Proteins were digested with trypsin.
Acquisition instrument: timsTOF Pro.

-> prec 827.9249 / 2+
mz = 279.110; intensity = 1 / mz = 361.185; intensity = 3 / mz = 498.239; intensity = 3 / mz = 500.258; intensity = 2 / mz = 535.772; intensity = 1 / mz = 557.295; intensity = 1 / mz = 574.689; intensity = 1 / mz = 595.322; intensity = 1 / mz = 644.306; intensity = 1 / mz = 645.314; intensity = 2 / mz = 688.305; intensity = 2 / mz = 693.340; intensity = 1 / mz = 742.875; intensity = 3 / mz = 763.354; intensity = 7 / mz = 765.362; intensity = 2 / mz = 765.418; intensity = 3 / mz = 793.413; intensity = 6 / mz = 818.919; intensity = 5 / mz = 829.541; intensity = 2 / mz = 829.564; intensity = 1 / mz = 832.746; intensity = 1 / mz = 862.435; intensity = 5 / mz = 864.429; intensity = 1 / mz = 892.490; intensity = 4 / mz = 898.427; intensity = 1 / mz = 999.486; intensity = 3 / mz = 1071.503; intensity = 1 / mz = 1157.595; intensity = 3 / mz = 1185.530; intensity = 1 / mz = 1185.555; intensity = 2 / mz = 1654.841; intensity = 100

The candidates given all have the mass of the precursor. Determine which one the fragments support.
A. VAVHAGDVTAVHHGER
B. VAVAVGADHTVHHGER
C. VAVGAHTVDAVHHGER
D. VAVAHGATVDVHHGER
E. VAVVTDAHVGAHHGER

Answer: E
The matched b and y ions number 5 for A, 5 for B, 5 for C, 5 for D and 12 for E.

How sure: very strong
Peak labels:
361.185 → y3
498.239 → y4
763.354 → y7
862.435 → y8
999.486 → y9
535.772 → y10(2+)
1185.555 → y11
693.340 → y13(2+)
742.875 → y14(2+)
793.413 → b8
892.490 → b9
1157.595 → b12
818.919 → p-H2O(2+)
1654.841 → p